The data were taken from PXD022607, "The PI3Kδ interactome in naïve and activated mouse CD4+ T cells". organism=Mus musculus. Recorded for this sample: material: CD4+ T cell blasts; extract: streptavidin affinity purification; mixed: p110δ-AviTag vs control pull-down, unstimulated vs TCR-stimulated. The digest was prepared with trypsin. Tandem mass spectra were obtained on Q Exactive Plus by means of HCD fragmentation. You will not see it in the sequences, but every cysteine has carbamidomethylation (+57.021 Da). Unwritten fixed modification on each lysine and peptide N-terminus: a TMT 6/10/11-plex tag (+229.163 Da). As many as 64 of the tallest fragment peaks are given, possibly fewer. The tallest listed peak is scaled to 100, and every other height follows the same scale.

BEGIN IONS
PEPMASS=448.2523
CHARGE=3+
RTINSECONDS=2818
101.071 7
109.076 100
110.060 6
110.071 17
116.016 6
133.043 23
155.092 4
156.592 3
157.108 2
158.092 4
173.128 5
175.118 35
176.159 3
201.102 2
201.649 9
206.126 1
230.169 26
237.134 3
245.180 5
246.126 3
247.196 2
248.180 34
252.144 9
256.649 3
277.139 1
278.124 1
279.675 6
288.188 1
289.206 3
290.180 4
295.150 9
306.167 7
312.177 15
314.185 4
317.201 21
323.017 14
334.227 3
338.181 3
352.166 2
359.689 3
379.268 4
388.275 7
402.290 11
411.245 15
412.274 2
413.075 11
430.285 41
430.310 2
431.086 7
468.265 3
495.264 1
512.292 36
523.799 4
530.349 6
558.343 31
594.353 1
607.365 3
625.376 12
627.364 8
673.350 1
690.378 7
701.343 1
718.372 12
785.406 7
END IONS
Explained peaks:
mz,ion
430.285,b2
512.292,y4
175.118,y1
558.343,b3
230.169,whole tag
133.043,imm(C(cam))
317.201,b1
110.071,imm(H)
312.177,y2
411.245,y3
718.372,b4
625.376,y5
402.290,a2
295.150,y2-NH3
101.071,imm(Q)
785.406,y6
690.378,a4
530.349,a3
158.092,y1-NH3
237.134,int(VH)
338.181,int(TVH)
289.206,a1
156.592,y2²⁺
607.365,y5-H2O
256.649,y4²⁺
157.108,y1-H2O
412.274,b2-H2O
495.264,y4-NH3
701.343,b4-NH3
206.126,y3²⁺
Ranked matches:
- SIQCLTVHR, probability 99%
Modifications: only the fixed ones; Elemental formula: C54[13C]4H100N17[15N]O16S; Theoretical neutral mass: 1341.7390 Da; Error: -2.9 ppm; Intensity explained: 56%; Bond coverage: 8 of 8; Protein match: WD repeat-containing protein 1 (Wdr1, O88342); Location: 322-330; Species: Mus musculus; Stretches of unproven order: none